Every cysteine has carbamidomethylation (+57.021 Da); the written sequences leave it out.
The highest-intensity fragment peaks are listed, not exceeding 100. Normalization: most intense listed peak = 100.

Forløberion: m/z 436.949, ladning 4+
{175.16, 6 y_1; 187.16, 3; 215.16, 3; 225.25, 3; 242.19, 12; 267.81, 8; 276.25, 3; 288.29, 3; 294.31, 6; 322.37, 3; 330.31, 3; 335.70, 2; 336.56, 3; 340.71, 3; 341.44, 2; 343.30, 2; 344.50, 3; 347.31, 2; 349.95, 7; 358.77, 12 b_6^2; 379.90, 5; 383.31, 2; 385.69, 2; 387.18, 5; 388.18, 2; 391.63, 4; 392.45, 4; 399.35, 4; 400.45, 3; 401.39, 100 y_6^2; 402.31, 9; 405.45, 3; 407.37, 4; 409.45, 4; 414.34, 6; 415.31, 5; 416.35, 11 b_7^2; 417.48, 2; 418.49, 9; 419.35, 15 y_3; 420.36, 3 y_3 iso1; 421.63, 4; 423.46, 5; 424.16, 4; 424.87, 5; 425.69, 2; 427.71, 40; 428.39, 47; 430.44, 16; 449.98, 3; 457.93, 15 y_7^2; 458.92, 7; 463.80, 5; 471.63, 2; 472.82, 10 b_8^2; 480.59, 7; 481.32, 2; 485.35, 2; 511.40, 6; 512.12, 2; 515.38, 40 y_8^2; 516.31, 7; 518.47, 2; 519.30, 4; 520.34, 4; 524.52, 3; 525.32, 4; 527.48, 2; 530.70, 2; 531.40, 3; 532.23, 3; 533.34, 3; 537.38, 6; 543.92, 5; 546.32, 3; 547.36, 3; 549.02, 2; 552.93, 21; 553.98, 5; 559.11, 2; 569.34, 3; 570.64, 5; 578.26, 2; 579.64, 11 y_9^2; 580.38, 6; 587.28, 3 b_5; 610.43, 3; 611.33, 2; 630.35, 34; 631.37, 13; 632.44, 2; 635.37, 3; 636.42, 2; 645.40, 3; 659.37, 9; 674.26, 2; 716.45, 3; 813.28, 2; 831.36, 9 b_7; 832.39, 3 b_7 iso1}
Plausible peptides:
#1 DGREEEDIPEREDR | 99%
Molecular formula: C68H109N23O31 | Theoretical neutral mass: 1743.7660 Da | Intensity explained: 33% | Backbone bonds with an ion: 6 of 13 | Order not shown by the fragments: D1-E5, P9-R11, E12-D13

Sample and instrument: The sample material stems from Magallana gigas. Conditions of this sample: material: gill mitochondria; extract: phosphoprotein-enriched mitochondrial proteins. Proteolytic enzyme: trypsin. Fragment masses are of low resolution, good to about 0.5 m/z.